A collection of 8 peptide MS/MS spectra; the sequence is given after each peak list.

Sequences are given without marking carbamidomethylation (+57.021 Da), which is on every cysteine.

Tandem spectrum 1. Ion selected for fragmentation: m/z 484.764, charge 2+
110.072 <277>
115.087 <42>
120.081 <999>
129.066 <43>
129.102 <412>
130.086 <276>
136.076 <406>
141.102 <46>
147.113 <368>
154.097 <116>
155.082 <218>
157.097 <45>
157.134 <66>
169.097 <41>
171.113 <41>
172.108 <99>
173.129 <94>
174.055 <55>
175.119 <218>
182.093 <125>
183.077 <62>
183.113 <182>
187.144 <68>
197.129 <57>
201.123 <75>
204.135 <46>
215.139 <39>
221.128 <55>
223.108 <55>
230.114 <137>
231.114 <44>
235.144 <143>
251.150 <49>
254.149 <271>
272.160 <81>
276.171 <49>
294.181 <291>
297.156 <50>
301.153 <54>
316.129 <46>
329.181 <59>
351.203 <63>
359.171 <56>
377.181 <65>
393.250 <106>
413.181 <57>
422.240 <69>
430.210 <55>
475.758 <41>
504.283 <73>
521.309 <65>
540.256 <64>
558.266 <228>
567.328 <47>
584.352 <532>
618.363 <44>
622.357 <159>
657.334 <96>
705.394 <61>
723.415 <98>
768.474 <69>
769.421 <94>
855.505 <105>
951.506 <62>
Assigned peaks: 147.11 [y1+ +K]; 294.18 [y2+ +F]; 393.25 [y3+ +V]; 521.31 [y4+ +Q]; 622.36 [y5+ +T]; 769.42 [y6+ +F]; 129.10 [y1-H2O+]; 130.09 [y1-NH3+]; 276.17 [y2-H2O+]; 504.28 [y4-NH3+]; 182.09 [b2-H2O+]; 183.08 [b2-NH3+]; 430.21 [b4-H2O+]; 558.27 [b5-H2O+]; 657.33 [b6-H2O+]; 172.11 [a2+]; 475.76 [prec-H2O++]; 329.18 [int. TQV]; 359.17 [int. FTQ-H2O]; 377.18 [int. FTQ]; 120.08 [immonium F]
Candidate: QAFTQVFK
Assignment confidence: 99%
Mods: none
Explained intensity: 46%
Bonds covered: 6 of 7
Residues whose order the peaks leave open: Q1-A2

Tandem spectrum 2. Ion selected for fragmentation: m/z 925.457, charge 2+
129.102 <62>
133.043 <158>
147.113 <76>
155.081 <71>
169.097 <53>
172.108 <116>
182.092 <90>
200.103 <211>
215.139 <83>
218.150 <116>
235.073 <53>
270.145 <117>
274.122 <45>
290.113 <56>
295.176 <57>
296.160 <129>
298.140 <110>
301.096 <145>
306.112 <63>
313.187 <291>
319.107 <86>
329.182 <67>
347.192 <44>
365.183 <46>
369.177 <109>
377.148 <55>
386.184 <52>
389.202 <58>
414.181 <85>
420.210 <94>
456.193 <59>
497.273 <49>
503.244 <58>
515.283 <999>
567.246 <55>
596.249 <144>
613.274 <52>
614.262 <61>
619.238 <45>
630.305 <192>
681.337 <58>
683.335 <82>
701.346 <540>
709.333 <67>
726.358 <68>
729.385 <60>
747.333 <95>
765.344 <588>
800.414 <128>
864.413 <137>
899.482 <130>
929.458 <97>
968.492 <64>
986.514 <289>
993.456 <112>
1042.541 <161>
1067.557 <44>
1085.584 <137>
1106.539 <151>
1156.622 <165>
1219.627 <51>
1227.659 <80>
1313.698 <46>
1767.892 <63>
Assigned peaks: 147.11 [y1+ +K]; 420.21 [y4+ +SGE]; 567.25 [y5+ +M(ox)]; 765.34 [y7+ +PT]; 864.41 [y8+ +V]; 993.46 [y9+ +E]; 1106.54 [y10+ +I]; 1219.63 [y11+ +I]; 200.10 [b2+ +QA]; 313.19 [b3+ +L]; 129.10 [y1-H2O+]; 503.24 [y5-CH4SO+]; 701.35 [y7-CH4SO+]; 747.33 [y7-H2O+]; 800.41 [y8-CH4SO+]; 929.46 [y9-CH4SO+]; 1042.54 [y10-CH4SO+]; 1313.70 [y13-CH4SO+]; 182.09 [b2-H2O+]; 295.18 [b3-H2O+]; 296.16 [b3-NH3+]; 456.19 [b4-NH3+]; 613.27 [b6-H2O+]; 614.26 [b6-NH3+]; 726.36 [b7-H2O+]; 968.49 [b9-H2O+]; 1067.56 [b10-H2O+]; 172.11 [a2+]; 301.10 [int. CGT-H2O]; 319.11 [int. CGT]; 619.24 [int. PTM(ox)SGE]; 133.04 [immonium C(cam)]
Candidate: QALCGTIIEVPTM(ox)SGEK
Assignment confidence: 99%
Mods: oxidation on M13
Explained intensity: 52%
Bonds covered: 10 of 16
Residues whose order the peaks leave open: Q1-A2, C4-T6, P11-T12, S14-E16

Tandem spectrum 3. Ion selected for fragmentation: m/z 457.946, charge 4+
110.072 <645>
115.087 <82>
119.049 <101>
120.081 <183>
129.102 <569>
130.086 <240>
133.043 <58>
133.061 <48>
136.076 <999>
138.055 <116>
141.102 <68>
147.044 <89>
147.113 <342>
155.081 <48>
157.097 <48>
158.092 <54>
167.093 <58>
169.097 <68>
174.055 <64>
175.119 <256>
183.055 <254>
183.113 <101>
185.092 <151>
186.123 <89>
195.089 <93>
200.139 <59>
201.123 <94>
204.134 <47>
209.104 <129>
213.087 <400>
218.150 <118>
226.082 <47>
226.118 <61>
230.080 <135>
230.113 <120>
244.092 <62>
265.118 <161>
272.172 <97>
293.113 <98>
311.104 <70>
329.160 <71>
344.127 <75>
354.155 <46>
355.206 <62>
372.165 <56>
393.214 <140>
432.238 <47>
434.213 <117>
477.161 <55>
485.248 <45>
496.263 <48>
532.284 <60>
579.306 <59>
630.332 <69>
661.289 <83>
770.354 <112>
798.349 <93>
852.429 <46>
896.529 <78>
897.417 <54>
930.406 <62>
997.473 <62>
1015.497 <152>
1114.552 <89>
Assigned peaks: 147.11 [y1+ +K]; 218.15 [y2+ +A]; 355.21 [y3+ +H]; 852.43 [y7+]; 1015.50 [y8+ +Y]; 1114.55 [y9+ +V]; 293.11 [b2+ +YE]; 129.10 [y1-H2O+]; 130.09 [y1-NH3+]; 200.14 [y2-H2O+]; 201.12 [y2-NH3+]; 997.47 [y8-H2O+]; 265.12 [a2+]; 110.07 [immonium H]; 133.04 [immonium C(cam)]; 136.08 [immonium Y]
Candidate: YEDCM(ox)VYERPDHAK
Assignment confidence: 99%
Mods: oxidation on M5
Explained intensity: 46%
Bonds covered: 7 of 13
Organism: Spodoptera frugiperda
Residues whose order the peaks leave open: Y1-E2, D3-M5, E8-D11

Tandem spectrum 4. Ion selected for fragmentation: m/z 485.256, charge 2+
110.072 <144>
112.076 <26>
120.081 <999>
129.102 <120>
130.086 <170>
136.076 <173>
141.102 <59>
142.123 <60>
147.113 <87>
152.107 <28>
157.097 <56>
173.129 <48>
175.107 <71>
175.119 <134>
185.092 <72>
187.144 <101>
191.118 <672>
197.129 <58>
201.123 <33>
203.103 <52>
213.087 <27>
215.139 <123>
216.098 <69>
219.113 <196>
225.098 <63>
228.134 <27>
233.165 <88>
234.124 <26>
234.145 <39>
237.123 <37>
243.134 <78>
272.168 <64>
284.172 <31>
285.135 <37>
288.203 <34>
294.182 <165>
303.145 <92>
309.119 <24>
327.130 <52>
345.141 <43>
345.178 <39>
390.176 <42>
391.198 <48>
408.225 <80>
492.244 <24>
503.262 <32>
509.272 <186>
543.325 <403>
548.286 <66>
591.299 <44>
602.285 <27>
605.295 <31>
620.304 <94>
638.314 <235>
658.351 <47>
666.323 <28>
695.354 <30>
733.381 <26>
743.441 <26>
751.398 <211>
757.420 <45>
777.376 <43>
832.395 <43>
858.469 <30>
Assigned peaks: 147.11 [y1+ +K]; 294.18 [y2+ +F]; 408.23 [y3+ +N]; 509.27 [y4+ +T]; 638.31 [y5+ +E]; 751.40 [y6+ +I]; 219.11 [b2+ +AF]; 129.10 [y1-H2O+]; 130.09 [y1-NH3+]; 391.20 [y3-NH3+]; 492.24 [y4-NH3+]; 620.30 [y5-H2O+]; 733.38 [y6-H2O+]; 191.12 [a2+]; 215.14 [int. IE-CO]; 216.10 [int. TN]; 243.13 [int. IE]; 327.13 [int. ETN-H2O]; 345.14 [int. ETN]; 120.08 [immonium F]
Candidate: AFIETNFK
Assignment confidence: 99%
Mods: none
Explained intensity: 58%
Bonds covered: 6 of 7
Residues whose order the peaks leave open: A1-F2

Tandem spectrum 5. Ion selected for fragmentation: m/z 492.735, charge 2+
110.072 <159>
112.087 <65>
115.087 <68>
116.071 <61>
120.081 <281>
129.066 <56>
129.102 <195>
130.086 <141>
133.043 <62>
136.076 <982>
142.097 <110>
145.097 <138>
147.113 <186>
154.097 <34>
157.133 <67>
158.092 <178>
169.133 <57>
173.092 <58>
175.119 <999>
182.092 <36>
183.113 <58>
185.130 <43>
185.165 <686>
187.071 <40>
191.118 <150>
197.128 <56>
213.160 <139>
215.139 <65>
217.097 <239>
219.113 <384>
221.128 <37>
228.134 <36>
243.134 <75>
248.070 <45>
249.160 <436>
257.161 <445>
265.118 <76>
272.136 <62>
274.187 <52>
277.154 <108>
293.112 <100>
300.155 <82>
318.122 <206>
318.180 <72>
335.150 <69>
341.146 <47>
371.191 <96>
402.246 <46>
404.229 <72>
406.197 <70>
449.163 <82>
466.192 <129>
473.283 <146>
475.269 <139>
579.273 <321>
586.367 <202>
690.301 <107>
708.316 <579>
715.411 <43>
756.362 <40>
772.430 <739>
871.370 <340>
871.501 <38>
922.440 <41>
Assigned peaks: 175.12 [y1+ +R]; 335.15 [y2+ +C]; 466.19 [y3+ +M]; 579.27 [y4+ +L]; 708.32 [y5+ +E]; 277.15 [b2+ +IY]; 406.20 [b3+ +E]; 158.09 [y1-NH3+]; 318.12 [y2-NH3+]; 449.16 [y3-NH3+]; 690.30 [y5-H2O+]; 249.16 [a2+]; 215.14 [int. EL-CO]; 243.13 [int. EL]; 265.12 [int. YE-CO]; 293.11 [int. YE]; 112.09 [immonium R-NH3]; 133.04 [immonium C(cam)]; 136.08 [immonium Y]
Candidate: IYELMCR
Assignment confidence: 99%
Mods: only the fixed ones
Explained intensity: 43%
Bonds covered: 5 of 6
Residues whose order the peaks leave open: I1-Y2

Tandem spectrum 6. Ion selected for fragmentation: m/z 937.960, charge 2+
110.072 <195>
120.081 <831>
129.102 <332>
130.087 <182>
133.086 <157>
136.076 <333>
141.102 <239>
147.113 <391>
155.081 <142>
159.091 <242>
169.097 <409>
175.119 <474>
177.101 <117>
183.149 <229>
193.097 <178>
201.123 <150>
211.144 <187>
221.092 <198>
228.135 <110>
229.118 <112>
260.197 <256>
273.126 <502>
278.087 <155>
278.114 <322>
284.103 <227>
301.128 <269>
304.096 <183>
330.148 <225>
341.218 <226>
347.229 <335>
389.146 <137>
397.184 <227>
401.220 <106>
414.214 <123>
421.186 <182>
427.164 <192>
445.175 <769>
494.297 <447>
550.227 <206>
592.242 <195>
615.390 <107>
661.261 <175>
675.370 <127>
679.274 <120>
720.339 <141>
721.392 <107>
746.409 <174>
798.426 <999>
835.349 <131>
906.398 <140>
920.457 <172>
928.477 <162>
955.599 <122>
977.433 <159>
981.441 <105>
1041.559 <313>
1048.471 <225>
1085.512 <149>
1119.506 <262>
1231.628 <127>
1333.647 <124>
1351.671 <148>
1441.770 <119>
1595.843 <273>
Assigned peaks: 147.11 [y1+ +K]; 421.19 [y4+ +CGG]; 550.23 [y5+ +E]; 720.34 [y7+ +AV]; 835.35 [y8+ +D]; 906.40 [y9+ +A]; 977.43 [y10+ +A]; 1048.47 [y11+ +A]; 1119.51 [y12+ +A]; 1333.65 [y14+ +TL]; 301.13 [b2+ +WN]; 414.21 [b3+ +L]; 129.10 [y1-H2O+]; 130.09 [y1-NH3+]; 284.10 [b2-NH3+]; 397.18 [b3-NH3+]; 389.15 [int. VEC]; 159.09 [immonium W]
Candidate: WNLQTLAAAADAVECGGK
Assignment confidence: 99%
Mods: only the fixed ones
Explained intensity: 24%
Bonds covered: 12 of 17
Organism: Spodoptera frugiperda
Residues whose order the peaks leave open: W1-N2, T5-L6, A12-V13, C15-G17

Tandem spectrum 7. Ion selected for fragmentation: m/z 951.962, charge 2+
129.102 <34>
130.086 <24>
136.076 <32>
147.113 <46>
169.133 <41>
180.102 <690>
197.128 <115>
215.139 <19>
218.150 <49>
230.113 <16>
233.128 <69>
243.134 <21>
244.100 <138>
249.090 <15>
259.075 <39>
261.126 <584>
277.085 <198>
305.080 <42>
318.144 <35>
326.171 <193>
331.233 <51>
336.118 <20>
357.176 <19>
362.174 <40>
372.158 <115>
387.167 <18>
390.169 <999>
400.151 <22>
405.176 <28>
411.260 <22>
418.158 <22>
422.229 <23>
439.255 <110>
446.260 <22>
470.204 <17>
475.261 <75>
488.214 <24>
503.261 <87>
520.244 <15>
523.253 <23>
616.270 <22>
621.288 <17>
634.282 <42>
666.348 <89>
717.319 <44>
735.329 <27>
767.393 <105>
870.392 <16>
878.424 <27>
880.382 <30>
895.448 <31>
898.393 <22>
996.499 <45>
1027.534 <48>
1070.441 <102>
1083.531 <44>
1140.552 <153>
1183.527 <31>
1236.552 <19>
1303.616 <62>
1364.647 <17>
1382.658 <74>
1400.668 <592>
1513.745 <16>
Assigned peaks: 147.11 [y1+ +K]; 218.15 [y2+ +A]; 331.23 [y3+ +L]; 446.26 [y4+ +D]; 666.35 [y6+ +YG]; 767.39 [y7+ +T]; 895.45 [y8+ +Q]; 996.50 [y9+ +T]; 1083.53 [y10+ +S]; 1140.55 [y11+ +G]; 1303.62 [y12+ +Y]; 1513.75 [y14+ +LP]; 261.13 [b2+ +LM(ox)]; 390.17 [b3+ +E]; 129.10 [y1-H2O+]; 130.09 [y1-NH3+]; 878.42 [y8-NH3+]; 1382.66 [y13-H2O+]; 197.13 [b2-CH4SO+]; 326.17 [b3-CH4SO+]; 372.16 [b3-H2O+]; 439.26 [b4-CH4SO+]; 233.13 [a2+]; 362.17 [a3+]; 215.14 [int. EL-CO]; 230.11 [int. TQ]; 243.13 [int. EL]; 249.09 [int. M(ox)E-CO]; 259.08 [int. M(ox)E-H2O]; 277.09 [int. M(ox)E]; 318.14 [int. PYG]; 336.12 [int. YGD]; 357.18 [int. GDLA]; 405.18 [int. PYGS]; 634.28 [int. PYGSTQ]; 136.08 [immonium Y]
Candidate: LM(ox)ELPYGSTQTYGDLAK
Assignment confidence: 99%
Mods: oxidation on M2
Explained intensity: 61%
Bonds covered: 13 of 16
Residues whose order the peaks leave open: L1-M2, L4-P5, Y12-G13

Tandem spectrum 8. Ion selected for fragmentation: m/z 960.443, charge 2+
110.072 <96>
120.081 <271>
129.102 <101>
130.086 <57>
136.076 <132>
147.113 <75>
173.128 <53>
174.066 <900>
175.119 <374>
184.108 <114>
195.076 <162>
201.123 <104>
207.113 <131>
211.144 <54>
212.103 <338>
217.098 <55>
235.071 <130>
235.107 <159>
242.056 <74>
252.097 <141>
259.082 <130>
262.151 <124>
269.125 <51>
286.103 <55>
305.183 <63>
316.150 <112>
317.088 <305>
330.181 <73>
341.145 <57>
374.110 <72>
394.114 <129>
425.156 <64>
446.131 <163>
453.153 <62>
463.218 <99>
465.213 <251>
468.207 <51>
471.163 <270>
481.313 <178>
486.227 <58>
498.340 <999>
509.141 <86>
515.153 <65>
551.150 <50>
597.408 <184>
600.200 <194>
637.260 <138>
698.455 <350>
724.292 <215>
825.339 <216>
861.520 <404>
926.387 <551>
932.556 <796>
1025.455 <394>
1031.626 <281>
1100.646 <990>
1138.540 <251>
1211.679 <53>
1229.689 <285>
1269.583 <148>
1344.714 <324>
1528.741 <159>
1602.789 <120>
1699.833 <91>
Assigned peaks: 147.11 [y1+ +K]; 305.18 [y3+ +SA]; 465.21 [y4+ +C]; 637.26 [y6+ +GD]; 724.29 [y7+ +S]; 825.34 [y8+ +T]; 926.39 [y9+ +T]; 1025.46 [y10+ +V]; 1138.54 [y11+ +L]; 1269.58 [y12+ +M]; 235.11 [b2+ +FS]; 463.22 [b4+ +LD]; 129.10 [y1-H2O+]; 130.09 [y1-NH3+]; 201.12 [y2-NH3+]; 217.10 [b2-H2O+]; 330.18 [b3-H2O+]; 207.11 [a2+]; 316.15 [int. SLD]; 120.08 [immonium F]
Candidate: FSLDSTMLVTTSGDCSAK
Assignment confidence: 99%
Mods: only the fixed ones
Explained intensity: 26%
Bonds covered: 12 of 17
Residues whose order the peaks leave open: F1-S2, L3-D4, S5-T6, G13-D14, S16-A17

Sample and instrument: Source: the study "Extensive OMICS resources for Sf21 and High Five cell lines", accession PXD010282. Species in the dataset: Spodoptera frugiperda and Trichoplusia ni. Proteins were proteolysed with trypsin. Note that fragments of known charge are reported as if singly charged.